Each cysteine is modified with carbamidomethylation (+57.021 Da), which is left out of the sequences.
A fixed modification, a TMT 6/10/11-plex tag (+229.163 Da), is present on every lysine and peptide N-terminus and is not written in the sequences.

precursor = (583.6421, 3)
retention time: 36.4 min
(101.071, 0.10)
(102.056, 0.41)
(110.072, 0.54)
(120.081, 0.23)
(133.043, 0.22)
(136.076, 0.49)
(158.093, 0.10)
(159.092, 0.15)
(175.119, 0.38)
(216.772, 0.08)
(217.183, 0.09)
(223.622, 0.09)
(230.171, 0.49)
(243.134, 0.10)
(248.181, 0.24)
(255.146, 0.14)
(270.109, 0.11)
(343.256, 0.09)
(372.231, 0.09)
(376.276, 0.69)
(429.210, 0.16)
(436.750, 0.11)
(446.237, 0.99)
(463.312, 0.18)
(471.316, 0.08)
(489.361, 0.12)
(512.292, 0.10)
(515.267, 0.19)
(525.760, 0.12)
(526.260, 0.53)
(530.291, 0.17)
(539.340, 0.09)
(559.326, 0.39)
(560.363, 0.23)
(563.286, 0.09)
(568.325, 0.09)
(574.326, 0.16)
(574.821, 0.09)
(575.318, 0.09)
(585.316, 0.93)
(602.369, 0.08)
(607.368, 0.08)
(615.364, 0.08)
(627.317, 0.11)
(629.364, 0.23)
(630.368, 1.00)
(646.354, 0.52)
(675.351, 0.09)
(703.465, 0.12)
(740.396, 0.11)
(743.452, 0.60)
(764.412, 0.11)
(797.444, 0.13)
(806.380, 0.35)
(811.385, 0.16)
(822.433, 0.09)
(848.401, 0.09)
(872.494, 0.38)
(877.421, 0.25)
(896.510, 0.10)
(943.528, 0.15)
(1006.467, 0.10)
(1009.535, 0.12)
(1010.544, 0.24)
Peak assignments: y1 at 175.119, y4 at 446.237, y4^2+ at 223.622, y6 at 646.354, y7 at 806.380, y8 at 877.421, y9 at 1006.467, b3 at 559.326, b4 at 630.368, b5 at 743.452, b6 at 872.494, b7 at 943.528, y1-NH3 at 158.093, y4-NH3 at 429.210, a4 at 602.369, immonium E at 102.056, immonium C(cam) at 133.043, tag ion at 230.171
Best hit: VETALEACSLPSSR (confident)
Formula: C70[13C]4H126N19[15N]O26S
Monoisotopic mass: 1747.8977 Da
Precursor mass error: +3.8 ppm
Explained intensity: 44%
Bonds covered: 8 of 13
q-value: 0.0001
From protein: 1-phosphatidylinositol 4,5-bisphosphate phosphodiesterase beta-1 (Plcb1, P10687)
Organism: Rattus norvegicus
Precursor neutral mass: 1747.904 Da
Residues the ladder does not order: V1-T3, S9-L10, P11-S13

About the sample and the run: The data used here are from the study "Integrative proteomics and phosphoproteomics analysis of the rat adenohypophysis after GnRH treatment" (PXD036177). Source species: Rattus norvegicus. Sample conditions: material: adenohypophysis; multiplexed conditions: negative control and GnRH (gonadorelin) treated. Peptides were generated by digestion with trypsin. For these measurements the instrument was Q Exactive HF and fragmentation was done by HCD.